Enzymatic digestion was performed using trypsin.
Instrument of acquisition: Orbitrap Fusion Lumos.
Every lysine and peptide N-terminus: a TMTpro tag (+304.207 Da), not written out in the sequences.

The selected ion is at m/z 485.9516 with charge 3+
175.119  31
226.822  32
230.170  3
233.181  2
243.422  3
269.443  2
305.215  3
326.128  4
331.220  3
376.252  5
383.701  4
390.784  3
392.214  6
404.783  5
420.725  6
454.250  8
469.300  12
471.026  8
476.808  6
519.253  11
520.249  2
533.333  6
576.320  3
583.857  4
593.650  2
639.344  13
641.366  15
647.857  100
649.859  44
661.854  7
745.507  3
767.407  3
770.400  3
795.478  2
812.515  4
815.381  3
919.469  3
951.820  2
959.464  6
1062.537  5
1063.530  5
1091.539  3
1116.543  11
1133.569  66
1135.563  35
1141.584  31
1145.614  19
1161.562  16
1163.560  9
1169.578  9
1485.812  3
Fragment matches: {"y1": 175.12, "y4": 519.25, "b1": 376.25, "b2(2+)": 404.78, "b3(2+)": 469.30, "b4(2+)": 533.33, "b5(2+)": 583.86, "b6(2+)": 641.37, "intact tag": 305.22}
Proposed peptide: AKEQTDR (confidence 0.98)
Mass error: -0.6 ppm | Explained intensity: 16% | Backbone bonds with an ion: 6 of 6 | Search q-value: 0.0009 | Measured neutral mass: 1454.833 Da | Order not shown by the fragments: none